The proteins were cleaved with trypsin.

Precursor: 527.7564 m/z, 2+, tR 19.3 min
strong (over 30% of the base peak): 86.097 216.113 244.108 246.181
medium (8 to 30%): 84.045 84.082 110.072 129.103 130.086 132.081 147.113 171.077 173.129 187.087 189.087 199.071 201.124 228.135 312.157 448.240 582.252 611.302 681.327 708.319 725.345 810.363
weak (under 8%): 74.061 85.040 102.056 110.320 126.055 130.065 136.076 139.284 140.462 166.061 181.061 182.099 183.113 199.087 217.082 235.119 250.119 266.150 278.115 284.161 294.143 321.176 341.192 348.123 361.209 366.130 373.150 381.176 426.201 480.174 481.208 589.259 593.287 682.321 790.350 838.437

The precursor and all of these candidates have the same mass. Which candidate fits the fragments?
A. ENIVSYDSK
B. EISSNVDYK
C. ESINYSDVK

The peptide is ESINYSDVK (C). The number of matched b and y ions is 1 for A, 2 for B and 8 for C.

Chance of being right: 99%
Labelled peaks: imm L/I at 86.097; y(4)-17^2 at 216.113; y(2) at 246.181; y(6) at 725.345; y(5) at 611.302; y(4) at 448.240; y(1) at 147.113; y(1)-18 at 129.103; y(6)-17 at 708.319; imm K-17 at 84.082; b(2)-18 at 199.071; y(1)-17 at 130.086; int. SI at 201.124; imm E-18 at 84.045; int. SI-28 at 173.129; a(2) at 189.087; int. IN at 228.135; b(3)-18 at 312.157; a(1) at 102.056; int. NY-28 at 250.119; int. NYSD at 480.174; int. SI-18 at 183.113; b(4)-18 at 426.201; b(5)-18 at 589.259; b(2) at 217.082; y(3) at 361.209; int. NY at 278.115; y(7) at 838.437; imm Y at 136.076; int. YSD at 366.130
Apparently also in the isolation window: GWEVTC[+57.0215]SSK/2 at m/z 527.24, with b(2) at 244.108; y(3) at 321.176; b(3) at 373.150; y(4) at 481.208; y(5) at 582.252; y(6) at 681.327; y(7) at 810.363